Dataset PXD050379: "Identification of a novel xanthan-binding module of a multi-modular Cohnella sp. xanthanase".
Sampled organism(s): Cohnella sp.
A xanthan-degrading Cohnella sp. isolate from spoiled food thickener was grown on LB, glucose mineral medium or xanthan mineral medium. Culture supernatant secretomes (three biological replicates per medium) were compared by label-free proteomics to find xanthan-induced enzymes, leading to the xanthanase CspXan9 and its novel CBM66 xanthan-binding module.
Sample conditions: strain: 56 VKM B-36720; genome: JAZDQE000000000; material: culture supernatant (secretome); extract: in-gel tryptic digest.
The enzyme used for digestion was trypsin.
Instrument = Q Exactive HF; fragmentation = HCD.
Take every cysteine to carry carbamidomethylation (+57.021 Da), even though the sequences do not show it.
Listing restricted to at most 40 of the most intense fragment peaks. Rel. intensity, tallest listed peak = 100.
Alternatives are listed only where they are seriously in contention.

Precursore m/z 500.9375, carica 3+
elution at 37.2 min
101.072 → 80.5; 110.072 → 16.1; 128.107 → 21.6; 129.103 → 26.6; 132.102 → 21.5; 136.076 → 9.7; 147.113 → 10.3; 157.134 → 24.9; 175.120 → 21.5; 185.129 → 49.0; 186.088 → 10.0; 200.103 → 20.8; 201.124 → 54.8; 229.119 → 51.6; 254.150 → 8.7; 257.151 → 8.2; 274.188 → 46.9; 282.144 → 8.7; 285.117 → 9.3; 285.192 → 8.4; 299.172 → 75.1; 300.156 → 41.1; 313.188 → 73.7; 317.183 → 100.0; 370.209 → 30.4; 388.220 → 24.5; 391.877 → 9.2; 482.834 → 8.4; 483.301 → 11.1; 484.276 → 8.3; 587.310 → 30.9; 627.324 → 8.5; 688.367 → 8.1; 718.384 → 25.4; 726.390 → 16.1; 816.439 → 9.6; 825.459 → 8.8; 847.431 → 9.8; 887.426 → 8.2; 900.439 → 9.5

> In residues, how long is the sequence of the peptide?
13 residues long.

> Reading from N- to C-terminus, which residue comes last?
R (arginine).

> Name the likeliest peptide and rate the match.
DLVPNHVVHTDVR (confidence 0.99)

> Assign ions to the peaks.
Imm-H	110.072
y1	175.120
a2	201.124
b2	229.119
y2	274.188
y10^3	391.877
y10^2	587.310
y5	627.324
y6	726.390
y7	825.459